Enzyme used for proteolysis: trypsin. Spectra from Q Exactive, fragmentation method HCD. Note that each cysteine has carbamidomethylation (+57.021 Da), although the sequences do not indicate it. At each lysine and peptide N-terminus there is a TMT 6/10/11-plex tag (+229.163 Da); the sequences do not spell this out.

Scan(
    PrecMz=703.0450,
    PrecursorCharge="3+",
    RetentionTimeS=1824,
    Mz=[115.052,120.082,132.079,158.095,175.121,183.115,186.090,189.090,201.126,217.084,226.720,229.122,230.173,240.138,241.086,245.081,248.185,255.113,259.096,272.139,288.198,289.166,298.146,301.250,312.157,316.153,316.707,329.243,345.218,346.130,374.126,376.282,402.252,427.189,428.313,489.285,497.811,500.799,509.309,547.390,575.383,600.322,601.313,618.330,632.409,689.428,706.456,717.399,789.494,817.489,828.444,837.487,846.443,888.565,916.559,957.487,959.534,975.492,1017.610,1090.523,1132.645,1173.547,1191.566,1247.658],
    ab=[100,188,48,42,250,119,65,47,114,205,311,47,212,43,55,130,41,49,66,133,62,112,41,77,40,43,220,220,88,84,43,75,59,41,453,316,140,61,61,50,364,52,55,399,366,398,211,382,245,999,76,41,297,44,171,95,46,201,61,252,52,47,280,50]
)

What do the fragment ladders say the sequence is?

The neutral mass calculated from the precursor m/z 703.0450 and charge 3+ is 2106.113 Da.

y ions in order from the C-terminus, measured from water plus a proton (19.018):
y1 175.121: +156.103 = R
y2 289.166: +114.045 = N
y3 402.252: +113.086 = L/I
y4 489.285: +87.033 = S
y5 618.330: +129.045 = E
y6 717.399: +99.069 = V
y7 846.443: +129.044 = E
y8 975.492: +129.049 = E
y9 1090.523: +115.031 = D
y10 1191.566: +101.043 = T
The whole peptide (MH+) lies 915.55 above the last y ion, matching a gap, left open

b fragments, read from the N-terminus, starting with one proton (1.007):
b1 329.243: +328.236 = V with the terminal +229.16
b2 428.313: +99.070 = V
b3 575.383: +147.070 = F
b4 632.409: +57.026 = G
b5 689.428: +57.019 = G
b6 817.489: +128.061 = Q
b7 916.559: +99.070 = V
b8 1017.610: +101.051 = T
b9 1132.645: +115.035 = D

Assigned peptide VVFGGQVTDEEVESLNR, theoretical mass 2106.080 Da. The steps do not tell L from I, so the letters chosen there are not shown by the ladders.

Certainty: 0.99
Assignments: 115.05: int. GG | 120.08: imm F | 158.10: y1-NH3 | 175.12: y1 | 183.12: int. VT-H2O | 186.09: int. GQ | 189.09: int. TD-CO | 201.13: int. VT | 217.08: int. TD | 229.12: int. EV | 230.17: whole tag | 241.09: int. EE-H2O | 245.08: int. DE | 259.10: int. EE | 272.14: y2-NH3 | 289.17: y2 | 298.15: int. VTD-H2O | 301.25: a1 | 316.15: int. VTD | 329.24: b1 | 346.13: int. TDE | 374.13: int. DEE | 402.25: y3 | 428.31: b2 | 489.29: y4 | 547.39: a3 | 575.38: b3 | 600.32: y5-H2O | 618.33: y5 | 632.41: b4 | 689.43: b5 | 717.40: y6 | 789.49: a6 | 817.49: b6 | 846.44: y7 | 888.57: a7 | 916.56: b7 | 975.49: y8 | 1017.61: b8 | 1090.52: y9 | 1132.65: b9 | 1173.55: y10-H2O | 1191.57: y10